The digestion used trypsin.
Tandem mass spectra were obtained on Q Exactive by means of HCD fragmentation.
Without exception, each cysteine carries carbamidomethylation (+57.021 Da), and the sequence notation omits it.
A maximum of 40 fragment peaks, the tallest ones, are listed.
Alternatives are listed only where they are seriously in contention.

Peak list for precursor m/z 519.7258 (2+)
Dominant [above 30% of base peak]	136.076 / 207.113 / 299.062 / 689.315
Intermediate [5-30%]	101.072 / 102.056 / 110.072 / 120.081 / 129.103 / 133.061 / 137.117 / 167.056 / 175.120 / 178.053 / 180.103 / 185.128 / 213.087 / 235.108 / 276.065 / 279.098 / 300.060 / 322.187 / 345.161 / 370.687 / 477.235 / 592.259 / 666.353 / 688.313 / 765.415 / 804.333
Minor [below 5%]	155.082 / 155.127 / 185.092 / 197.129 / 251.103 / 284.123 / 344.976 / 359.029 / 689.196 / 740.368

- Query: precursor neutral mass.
  (m/z − 1.00728) × 2 = 1037.437 Da.

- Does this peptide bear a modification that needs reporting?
  Yes. On the peptide: a heavy SILAC label on R8.

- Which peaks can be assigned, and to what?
  185.128 y1+, 477.235 y3+, 592.259 y4+, 689.315 y5+, 345.161 y5++, 235.108 b2+, 207.113 a2+, 185.092 int. DP-CO, 213.087 int. DP, 251.103 int. YD-CO, 279.098 int. YD, 102.056 immonium E, 136.076 immonium Y

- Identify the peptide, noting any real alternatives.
  AYDPDYER[Label:13C(6)15N(4)]
Reliability: secure

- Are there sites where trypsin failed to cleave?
  It has none.

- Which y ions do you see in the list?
  y1, y3, y4 and y5.

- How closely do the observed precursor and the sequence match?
  Against the calculated m/z of 519.7238, the error is +3.9 ppm.

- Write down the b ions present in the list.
  b2.